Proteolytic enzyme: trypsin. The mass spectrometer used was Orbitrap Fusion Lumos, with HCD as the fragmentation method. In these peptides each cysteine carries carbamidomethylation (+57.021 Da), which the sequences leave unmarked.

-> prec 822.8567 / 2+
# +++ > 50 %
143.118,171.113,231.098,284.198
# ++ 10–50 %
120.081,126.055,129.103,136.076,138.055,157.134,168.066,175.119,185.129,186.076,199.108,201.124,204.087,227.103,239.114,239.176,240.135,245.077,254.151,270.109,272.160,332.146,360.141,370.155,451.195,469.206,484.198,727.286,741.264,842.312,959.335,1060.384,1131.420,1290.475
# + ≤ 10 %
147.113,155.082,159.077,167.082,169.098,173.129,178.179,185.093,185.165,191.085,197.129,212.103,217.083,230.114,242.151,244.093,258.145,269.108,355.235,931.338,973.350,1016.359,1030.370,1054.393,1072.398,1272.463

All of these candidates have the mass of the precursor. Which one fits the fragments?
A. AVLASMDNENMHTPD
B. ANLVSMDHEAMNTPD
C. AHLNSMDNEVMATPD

AVLASMDNENMHTPD, option A.

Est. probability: 99%
Annotated peaks: 171.113: b2, 143.118: a2, 284.198: b3, 231.098: y2, 451.195: y4-H2O, 469.206: y4, 272.160: int. LAS, 254.151: int. LAS-H2O, 484.198: int. NMHT, 332.146: y3, 1290.475: y11, 370.155: int. MHT, 355.235: b4, 1272.463: y11-H2O, 1054.393: y9-H2O, 1072.398: y9